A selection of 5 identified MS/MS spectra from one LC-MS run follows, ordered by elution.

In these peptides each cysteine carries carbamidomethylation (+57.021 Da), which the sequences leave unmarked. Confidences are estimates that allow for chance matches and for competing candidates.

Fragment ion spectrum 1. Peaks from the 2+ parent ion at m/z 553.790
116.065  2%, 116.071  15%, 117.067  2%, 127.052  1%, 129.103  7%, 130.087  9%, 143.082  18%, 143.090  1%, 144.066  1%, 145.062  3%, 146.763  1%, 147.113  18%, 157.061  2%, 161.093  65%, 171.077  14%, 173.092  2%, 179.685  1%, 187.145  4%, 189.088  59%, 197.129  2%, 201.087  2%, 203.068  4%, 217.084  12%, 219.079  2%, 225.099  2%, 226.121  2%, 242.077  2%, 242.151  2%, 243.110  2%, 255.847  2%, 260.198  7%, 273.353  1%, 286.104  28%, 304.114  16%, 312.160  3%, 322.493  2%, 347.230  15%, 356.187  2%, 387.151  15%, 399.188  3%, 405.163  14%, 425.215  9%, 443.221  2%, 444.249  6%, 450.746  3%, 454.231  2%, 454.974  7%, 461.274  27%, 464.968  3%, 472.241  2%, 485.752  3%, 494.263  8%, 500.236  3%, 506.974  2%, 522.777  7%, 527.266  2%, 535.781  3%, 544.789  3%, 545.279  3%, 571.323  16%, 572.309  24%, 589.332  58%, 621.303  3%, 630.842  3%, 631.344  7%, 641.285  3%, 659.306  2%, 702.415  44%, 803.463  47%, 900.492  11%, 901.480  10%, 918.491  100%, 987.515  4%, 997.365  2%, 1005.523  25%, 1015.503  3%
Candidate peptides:
1. TSDTIQNSIK | 99%
Stretches of unproven order: none
Fragment ions: 129.103 (y(1)-H2O) | 130.087 (y(1)-NH3) | 147.113 (y(1)) | 161.093 (a(2)) | 171.077 (b(2)-H2O) | 189.088 (b(2)) | 203.068 (internal SD) | 217.084 (internal DT) | 242.151 (internal IQ) | 243.110 (internal QN) | 260.198 (y(2)) | 286.104 (b(3)-H2O) | 304.114 (b(3)) | 347.230 (y(3)) | 387.151 (b(4)-H2O) | 405.163 (b(4)) | 444.249 (y(4)-NH3) | 450.746 (y(8)-H2O^2+) | 461.274 (y(4)) | 494.263 (y(9)-H2O^2+) | 500.236 (b(5)-H2O) | 544.789 (p-H2O^2+) | 545.279 (p-NH3^2+) | 571.323 (y(5)-H2O) | 572.309 (y(5)-NH3) | 589.332 (y(5)) | 702.415 (y(6)) | 803.463 (y(7)) | 918.491 (y(8)) | 987.515 (y(9)-H2O) | 1005.523 (y(9))

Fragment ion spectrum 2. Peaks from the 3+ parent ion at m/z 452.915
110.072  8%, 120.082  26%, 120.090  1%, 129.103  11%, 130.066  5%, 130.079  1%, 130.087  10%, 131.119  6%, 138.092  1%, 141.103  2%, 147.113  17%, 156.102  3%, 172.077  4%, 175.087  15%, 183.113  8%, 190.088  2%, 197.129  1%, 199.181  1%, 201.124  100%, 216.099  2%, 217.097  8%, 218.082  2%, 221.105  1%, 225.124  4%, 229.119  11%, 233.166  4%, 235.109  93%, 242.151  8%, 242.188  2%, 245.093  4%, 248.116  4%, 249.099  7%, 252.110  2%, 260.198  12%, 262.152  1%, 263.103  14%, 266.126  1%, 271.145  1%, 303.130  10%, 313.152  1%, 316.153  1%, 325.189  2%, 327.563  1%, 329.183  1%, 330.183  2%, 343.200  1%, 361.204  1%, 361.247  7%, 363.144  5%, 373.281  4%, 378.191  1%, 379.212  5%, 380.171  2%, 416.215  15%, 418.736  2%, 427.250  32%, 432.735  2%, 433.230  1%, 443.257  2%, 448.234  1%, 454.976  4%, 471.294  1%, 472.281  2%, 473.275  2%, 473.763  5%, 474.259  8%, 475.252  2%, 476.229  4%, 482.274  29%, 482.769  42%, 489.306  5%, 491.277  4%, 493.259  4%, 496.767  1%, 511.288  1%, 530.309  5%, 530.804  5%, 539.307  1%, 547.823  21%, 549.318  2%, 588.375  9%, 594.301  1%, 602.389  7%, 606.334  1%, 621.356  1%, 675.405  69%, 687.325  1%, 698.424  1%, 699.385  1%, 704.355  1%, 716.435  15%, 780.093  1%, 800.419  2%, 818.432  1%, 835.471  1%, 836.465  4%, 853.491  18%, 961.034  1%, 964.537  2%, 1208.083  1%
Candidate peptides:
1. N(deam)FIQHNLQTLK | 99%
Stretches of unproven order: none
Fragment ions: 110.072 (imm. H) | 120.082 (imm. F) | 129.103 (y(1)-H2O) | 130.087 (y(1)-NH3) | 147.113 (y(1)) | 235.109 (a(2)) | 242.151 (internal IQ) | 242.188 (y(2)-H2O) | 245.093 (b(2)-H2O) | 252.110 (internal HN) | 260.198 (y(2)) | 263.103 (b(2)) | 266.126 (internal QH) | 325.189 (internal LQT-H2O) | 343.200 (internal LQT) | 361.247 (y(3)) | 379.212 (internal IQH) | 380.171 (internal QHN) | 418.736 (y(7)-NH3^2+) | 427.250 (y(7)^2+) | 471.294 (y(4)-H2O) | 472.281 (y(4)-NH3) | 482.274 (y(8)-H2O^2+) | 482.769 (y(8)-NH3^2+) | 489.306 (y(4)) | 491.277 (y(8)^2+) | 539.307 (y(9)-NH3^2+) | 547.823 (y(9)^2+) | 602.389 (y(5)) | 621.356 (y(10)^2+) | 698.424 (y(6)-H2O) | 716.435 (y(6)) | 836.465 (y(7)-NH3) | 853.491 (y(7))

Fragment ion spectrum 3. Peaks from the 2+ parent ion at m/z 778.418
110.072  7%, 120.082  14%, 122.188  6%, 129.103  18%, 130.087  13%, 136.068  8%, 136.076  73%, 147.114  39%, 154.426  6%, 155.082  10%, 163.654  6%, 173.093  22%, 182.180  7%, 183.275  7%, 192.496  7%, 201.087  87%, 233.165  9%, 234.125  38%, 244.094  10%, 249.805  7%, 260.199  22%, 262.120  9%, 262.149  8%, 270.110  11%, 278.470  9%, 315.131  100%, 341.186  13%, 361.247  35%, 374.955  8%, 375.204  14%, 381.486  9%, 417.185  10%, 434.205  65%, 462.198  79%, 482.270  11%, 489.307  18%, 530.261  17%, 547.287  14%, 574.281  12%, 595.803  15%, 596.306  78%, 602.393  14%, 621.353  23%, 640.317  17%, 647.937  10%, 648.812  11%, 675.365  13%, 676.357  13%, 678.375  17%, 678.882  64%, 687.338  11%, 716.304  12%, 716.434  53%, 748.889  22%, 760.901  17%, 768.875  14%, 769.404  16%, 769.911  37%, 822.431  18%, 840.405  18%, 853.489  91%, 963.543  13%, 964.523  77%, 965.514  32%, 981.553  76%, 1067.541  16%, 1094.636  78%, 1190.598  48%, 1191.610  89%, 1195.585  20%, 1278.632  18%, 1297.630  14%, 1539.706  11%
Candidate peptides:
1. AENFIQHNLQTLK | 99%
Stretches of unproven order: A1-E2
Fragment ions: 110.072 (imm. H) | 120.082 (imm. F) | 129.103 (y(1)-H2O) | 130.087 (y(1)-NH3) | 147.114 (y(1)) | 173.093 (a(2)) | 201.087 (b(2)) | 234.125 (internal NF-CO) | 244.094 (internal EN) | 260.199 (y(2)) | 262.120 (internal NF) | 315.131 (b(3)) | 361.247 (y(3)) | 375.204 (internal NFI) | 434.205 (a(4)) | 462.198 (b(4)) | 482.270 (y(8)-H2O^2+) | 489.307 (y(4)) | 602.393 (y(5)) | 621.353 (y(10)^2+) | 640.317 (b(11)-NH3^2+) | 648.812 (b(11)^2+) | 678.375 (y(11)^2+) | 716.434 (y(6)) | 769.404 (p-H2O^2+) | 769.911 (p-NH3^2+) | 840.405 (b(7)) | 853.489 (y(7)) | 963.543 (y(8)-H2O) | 964.523 (y(8)-NH3) | 981.553 (y(8)) | 1067.541 (b(9)) | 1094.636 (y(9)) | 1195.585 (b(10)) | 1278.632 (b(11)-H2O)

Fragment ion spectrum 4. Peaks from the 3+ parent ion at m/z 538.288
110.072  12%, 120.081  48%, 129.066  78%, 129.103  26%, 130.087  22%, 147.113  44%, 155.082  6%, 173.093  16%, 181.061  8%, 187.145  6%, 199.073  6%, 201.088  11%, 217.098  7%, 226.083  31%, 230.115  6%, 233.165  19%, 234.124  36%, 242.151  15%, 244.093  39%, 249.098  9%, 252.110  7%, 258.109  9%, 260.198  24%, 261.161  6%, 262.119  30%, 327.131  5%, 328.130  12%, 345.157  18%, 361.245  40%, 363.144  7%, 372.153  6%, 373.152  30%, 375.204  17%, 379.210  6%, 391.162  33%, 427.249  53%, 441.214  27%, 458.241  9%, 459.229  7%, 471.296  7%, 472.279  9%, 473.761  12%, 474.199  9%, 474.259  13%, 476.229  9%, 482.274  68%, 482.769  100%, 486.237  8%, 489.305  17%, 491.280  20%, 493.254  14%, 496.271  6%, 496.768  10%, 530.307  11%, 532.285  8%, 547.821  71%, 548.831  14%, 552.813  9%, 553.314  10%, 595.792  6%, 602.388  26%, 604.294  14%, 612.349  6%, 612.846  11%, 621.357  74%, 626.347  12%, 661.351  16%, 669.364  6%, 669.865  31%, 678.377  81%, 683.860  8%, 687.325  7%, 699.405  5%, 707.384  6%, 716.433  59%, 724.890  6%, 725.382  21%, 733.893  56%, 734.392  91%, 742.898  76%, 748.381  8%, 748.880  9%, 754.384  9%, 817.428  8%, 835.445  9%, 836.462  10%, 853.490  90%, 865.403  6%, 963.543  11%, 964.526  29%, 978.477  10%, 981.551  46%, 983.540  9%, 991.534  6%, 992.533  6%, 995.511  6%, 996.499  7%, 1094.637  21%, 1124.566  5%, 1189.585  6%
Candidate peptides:
1. GAENFIQHNLQTLK | 99%
Stretches of unproven order: G1-A2
Fragment ions: 110.072 (imm. H) | 120.081 (imm. F) | 129.066 (b(2)) | 129.103 (y(1)-H2O) | 130.087 (y(1)-NH3) | 147.113 (y(1)) | 173.093 (internal AE-CO) | 201.088 (internal AE) | 226.083 (internal EN-H2O) | 230.115 (a(3)) | 233.165 (internal FI-CO) | 234.124 (internal NF-CO) | 242.151 (internal IQ) | 244.093 (internal EN) | 252.110 (internal HN) | 258.109 (b(3)) | 260.198 (y(2)) | 261.161 (internal FI) | 262.119 (internal NF) | 361.245 (y(3)) | 372.153 (b(4)) | 373.152 (internal ENF-H2O) | 375.204 (internal NFI) | 379.210 (internal IQH) | 391.162 (internal ENF) | 427.249 (y(7)^2+) | 471.296 (y(4)-H2O) | 472.279 (y(4)-NH3) | 482.274 (y(8)-H2O^2+) | 482.769 (y(8)-NH3^2+) | 489.305 (y(4)) | 491.280 (y(8)^2+) | 493.254 (internal IQHN) | 532.285 (p-H2O^3+) | 547.821 (y(9)^2+) | 602.388 (y(5)) | 612.349 (y(10)-H2O^2+) | 612.846 (y(10)-NH3^2+) | 621.357 (y(10)^2+) | 669.865 (y(11)-NH3^2+) | 678.377 (y(11)^2+) | 699.405 (y(6)-NH3) | 716.433 (y(6)) | 733.893 (y(12)-H2O^2+) | 734.392 (y(12)-NH3^2+) | 742.898 (y(12)^2+) | 836.462 (y(7)-NH3) | 853.490 (y(7)) | 963.543 (y(8)-H2O) | 964.526 (y(8)-NH3) | 981.551 (y(8)) | 1094.637 (y(9))

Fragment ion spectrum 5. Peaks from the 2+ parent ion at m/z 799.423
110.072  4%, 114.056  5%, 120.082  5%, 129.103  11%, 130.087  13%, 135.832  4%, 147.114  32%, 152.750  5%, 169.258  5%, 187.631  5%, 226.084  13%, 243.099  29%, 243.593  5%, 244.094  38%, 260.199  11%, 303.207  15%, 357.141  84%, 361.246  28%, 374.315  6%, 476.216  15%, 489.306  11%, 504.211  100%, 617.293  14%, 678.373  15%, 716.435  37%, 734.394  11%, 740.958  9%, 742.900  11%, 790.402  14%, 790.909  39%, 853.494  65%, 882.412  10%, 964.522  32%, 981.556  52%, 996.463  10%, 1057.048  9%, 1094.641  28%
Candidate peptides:
1. (ac)-AENFIQHNLQTLK | 99%
Stretches of unproven order: none
Fragment ions: 110.072 (imm. H) | 114.056 (b(1)) | 120.082 (imm. F) | 129.103 (y(1)-H2O) | 130.087 (y(1)-NH3) | 147.114 (y(1)) | 226.084 (internal EN-H2O) | 243.099 (b(2)) | 244.094 (internal EN) | 260.199 (y(2)) | 357.141 (b(3)) | 361.246 (y(3)) | 476.216 (a(4)) | 489.306 (y(4)) | 504.211 (b(4)) | 617.293 (b(5)) | 678.373 (y(11)^2+) | 716.435 (y(6)) | 734.394 (y(12)-NH3^2+) | 742.900 (y(12)^2+) | 790.909 (p-NH3^2+) | 853.494 (y(7)) | 882.412 (b(7)) | 964.522 (y(8)-NH3) | 981.556 (y(8)) | 996.463 (b(8)) | 1094.641 (y(9))

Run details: Sample source (organism): Homo sapiens. These are HCD spectra.